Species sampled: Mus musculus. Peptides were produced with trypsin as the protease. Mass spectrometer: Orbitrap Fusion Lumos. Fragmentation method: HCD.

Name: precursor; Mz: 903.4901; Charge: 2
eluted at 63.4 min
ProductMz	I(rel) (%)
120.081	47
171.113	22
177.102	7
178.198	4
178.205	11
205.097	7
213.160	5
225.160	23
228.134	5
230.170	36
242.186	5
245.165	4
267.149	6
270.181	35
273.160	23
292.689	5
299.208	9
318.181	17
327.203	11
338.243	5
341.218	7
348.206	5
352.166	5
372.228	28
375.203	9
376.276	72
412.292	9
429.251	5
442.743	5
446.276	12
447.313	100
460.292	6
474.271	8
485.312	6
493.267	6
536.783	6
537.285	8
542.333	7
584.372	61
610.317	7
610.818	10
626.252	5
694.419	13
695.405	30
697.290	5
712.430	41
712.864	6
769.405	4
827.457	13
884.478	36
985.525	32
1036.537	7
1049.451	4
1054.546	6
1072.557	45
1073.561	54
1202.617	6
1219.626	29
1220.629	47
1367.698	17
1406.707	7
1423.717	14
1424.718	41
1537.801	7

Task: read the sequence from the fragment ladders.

The precursor ion (m/z 903.4901, charge 2+) has a neutral mass of 1804.966 Da.

y ladder, read from the C-terminal end, beginning with water plus a proton (19.018):
y1 376.276: +357.258 = K(+229.16)
y2 447.313: +71.037 = A
y3 584.372: +137.059 = H
y4 712.430: +128.058 = Q
y5 827.457: +115.027 = D
y6 884.478: +57.021 = G
y7 985.525: +101.047 = T
y8 1072.557: +87.032 = S
y9 1219.626: +147.069 = F
y11 1423.717: +204.091 = a gap, perhaps F + G
Taking the last y ion from MH+ leaves 382.26 = an unassigned stretch

b series | from N-terminus | start H+ (1.007):
b2 171.113: +170.106 = a gap, perhaps A + V, or G + L/I
b3 270.181: +99.068 = V

b 270.181 plus y 1423.717 differs from the neutral mass plus two protons by 113.08 = L/I

What the steps support is [170.106]VL[204.091]FSTGDQHAK(+229.16); they leave the rest open. Read L as L or I.

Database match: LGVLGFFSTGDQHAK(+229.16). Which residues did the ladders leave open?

LG weighs 170.106, for the gap of 170.106.
GF weighs 204.090, for the gap of 204.091.
The peptide's calculated mass is 1804.967 Da.

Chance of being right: 99%
Peak labels:
y1	376.276
y2	447.313
y3	584.372
y4	712.430
y5	827.457
y6	884.478
y7	985.525
y7^2+	493.267
y8	1072.557
y8^2+	536.783
y9	1219.626
y9^2+	610.317
y11	1423.717
b2	171.113
b3	270.181
y4-18	694.419
y4-17	695.405
y8-18	1054.546
a3	242.186
GF-28 internal	177.102
GF internal	205.097
VL internal	213.160
LGF internal	318.181
GVLG internal	327.203
GFF internal	352.166
immonium F	120.081
intact tag	230.170
y9^2+ M+1	610.818
y8 M+1	1073.561